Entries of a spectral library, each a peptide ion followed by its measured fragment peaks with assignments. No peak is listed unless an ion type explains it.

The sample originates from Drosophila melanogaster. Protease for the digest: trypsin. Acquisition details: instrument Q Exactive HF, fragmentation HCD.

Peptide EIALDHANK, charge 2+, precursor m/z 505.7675
84.05:7 [Imm-E-H2O]
84.08:22 [Imm-K-NH3]
86.10:55 [Imm-L/I]
102.06:8 [a1]
110.07:22 [Imm-H]
129.10:28 [y1-H2O]
130.09:15 [y1-NH3]
147.11:28 [y1]
157.13:12 [int IA-CO]
185.13:6 [int IA]
209.10:3 [int HA]
215.14:100 [a2]
225.10:2 [int DH-CO]
225.12:11 [b2-H2O]
235.13:2 [y4 2+]
243.13:15 [b2]
244.13:8 [y2-NH3]
253.09:6 [int DH]
261.16:11 [y2]
292.64:1 [y5 2+]
296.16:8 [b3-H2O]
300.15:2 [int ALD]
314.17:2 [b3]
324.13:7 [int DHA]
332.19:10 [y3]
349.19:7 [y6 2+]
366.18:3 [int LDH]
384.70:13 [y7 2+]
437.21:10 [int ALDH]
441.25:2 [y8 2+]
452.22:2 [y4-NH3]
469.25:25 [y4]
496.76:12 [precursor-H2O 2+]
566.27:6 [y5-H2O]
567.25:3 [y5-NH3]
584.28:30 [y5]
661.33:5 [b6-H2O]
679.35:5 [b6]
697.36:16 [y6]
732.36:2 [b7-H2O]
750.38:6 [b7]
751.38:7 [y7-NH3]
768.40:40 [y7]
Certainty: 99%